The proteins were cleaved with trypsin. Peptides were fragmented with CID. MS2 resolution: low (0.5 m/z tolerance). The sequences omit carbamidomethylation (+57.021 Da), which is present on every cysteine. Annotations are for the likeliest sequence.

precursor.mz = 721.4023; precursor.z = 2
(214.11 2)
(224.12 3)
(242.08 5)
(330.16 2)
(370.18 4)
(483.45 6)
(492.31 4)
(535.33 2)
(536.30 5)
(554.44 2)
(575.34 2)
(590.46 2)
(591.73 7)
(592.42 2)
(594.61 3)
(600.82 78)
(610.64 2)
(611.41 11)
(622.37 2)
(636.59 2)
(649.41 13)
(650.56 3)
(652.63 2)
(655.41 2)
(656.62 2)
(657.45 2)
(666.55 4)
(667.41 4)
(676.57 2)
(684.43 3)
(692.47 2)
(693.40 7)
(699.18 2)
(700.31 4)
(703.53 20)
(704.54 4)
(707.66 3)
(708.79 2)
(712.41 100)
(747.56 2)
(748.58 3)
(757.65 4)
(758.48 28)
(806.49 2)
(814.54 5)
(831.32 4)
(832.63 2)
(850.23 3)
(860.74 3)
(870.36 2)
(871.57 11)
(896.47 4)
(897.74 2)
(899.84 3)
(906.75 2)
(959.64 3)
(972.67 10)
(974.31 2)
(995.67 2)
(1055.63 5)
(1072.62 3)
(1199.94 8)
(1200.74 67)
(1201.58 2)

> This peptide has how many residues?
Residues: 12.

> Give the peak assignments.
- y3 +QSK[Label:13C(6)15N(2)], 370.18
- y4 +I, 483.45
- y5 +Q, 611.41
- y6 +F, 758.48
- y7 +L, 871.57
- y8 +T, 972.67
- y10 +PM, 1200.74
- y10++, 600.82
- b6, 684.43
- b7 +F, 831.32
- b8 +Q, 959.64
- b9 +I, 1072.62
- b5-NH3, 554.44
- b6-H2O, 666.55
- b6-NH3, 667.41
- b7-NH3, 814.54
- b9-NH3, 1055.63
- a2, 214.11
- prec-H2O++, 712.41
- y10 isotope, 1201.58

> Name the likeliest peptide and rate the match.
QLPMTLFQIQSK[Label:13C(6)15N(2)]
Estimated confidence: 99%

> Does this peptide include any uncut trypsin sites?
None present.

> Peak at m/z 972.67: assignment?
The identity of the m/z 972.67 peak is y8: the last 8 residues (TLFQIQSK), charge 1+.